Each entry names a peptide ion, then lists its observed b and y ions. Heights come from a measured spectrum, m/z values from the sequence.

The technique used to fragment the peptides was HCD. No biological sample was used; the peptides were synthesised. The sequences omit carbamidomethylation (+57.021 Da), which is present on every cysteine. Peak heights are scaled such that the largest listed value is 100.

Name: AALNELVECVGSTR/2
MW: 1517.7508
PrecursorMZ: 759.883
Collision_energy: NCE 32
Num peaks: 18
143.081 12 b2
175.119 8 y1
256.166 15 b3
276.167 6 y2
363.199 12 y3
370.208 8 b4
420.220 42 y4
499.251 25 b5
519.289 15 y5
612.335 6 b6
679.319 40 y6
711.404 2 b7
808.362 98 y7
907.430 100 y8
1020.514 56 y9
1149.557 24 y10
1263.600 24 y11
1376.684 3 y12

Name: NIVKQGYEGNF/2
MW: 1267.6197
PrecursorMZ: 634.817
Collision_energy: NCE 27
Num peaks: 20
166.086 14 y1
228.134 78 b2
280.129 9 y2
327.203 27 b3
337.151 6 y3
466.193 6 y4
466.745 4 b8 2+
521.254 4 y9 2+
552.278 7 b10 2+
583.356 5 b5
629.257 3 y5
640.378 3 b6
686.278 3 y6
803.441 11 b7
814.337 8 y7
932.484 12 b8
942.432 55 y8
989.505 19 b9
1041.500 100 y9
1103.548 14 b10

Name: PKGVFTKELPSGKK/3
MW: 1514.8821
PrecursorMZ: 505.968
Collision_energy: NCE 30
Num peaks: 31
147.113 24 y1
226.155 31 b2
258.661 14 y5 2+
275.208 4 y2
283.176 3 b3
315.203 4 y6 2+
332.229 5 y3
379.732 11 b7 2+
382.245 8 b4
419.261 8 y4
443.771 8 y8 2+
444.253 22 b8 2+
494.295 13 y9 2+
500.795 35 b9 2+
516.314 93 y5
529.313 8 b5
549.321 3 b10 2+
567.830 15 y10 2+
617.364 4 y11 2+
621.348 2 b12 2+
629.398 26 y6
630.361 15 b6
645.874 100 y12 2+
685.396 12 b13 2+
709.922 54 y13 2+
758.441 33 y7
886.536 7 y8
887.499 7 b8
987.583 6 y9
1000.583 5 b9
1134.652 4 y10

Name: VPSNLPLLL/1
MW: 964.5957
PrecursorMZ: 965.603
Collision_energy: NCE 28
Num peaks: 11
197.128 4 b2
245.186 6 y2
284.160 1 b3
398.203 24 b4
455.323 63 y4
511.287 100 b5
568.407 9 y5
608.340 7 b6
721.424 25 b7
834.508 35 b8
866.535 10 y8

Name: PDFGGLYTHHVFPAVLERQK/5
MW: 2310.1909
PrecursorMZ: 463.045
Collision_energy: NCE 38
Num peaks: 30
147.113 11 y1
213.087 77 b2
216.140 3 y3 2+
275.171 4 y2
314.191 5 y8 3+
337.203 12 y5 2+
360.155 15 b3
386.737 12 y6 2+
417.177 8 b4
422.256 9 y7 2+
431.272 27 y3
470.782 25 y8 2+
474.198 26 b5
490.238 2 b13 3+
560.315 56 y4
563.259 10 b10 2+
587.282 9 b6
612.793 3 b11 2+
662.380 1 y11 2+
673.399 100 y5
686.328 1 b12 2+
722.369 2 b19 3+
750.346 1 b7
772.468 64 y6
843.505 50 y7
851.393 1 b8
940.557 32 y8
988.452 13 b9
1087.626 12 y9
1186.694 2 y10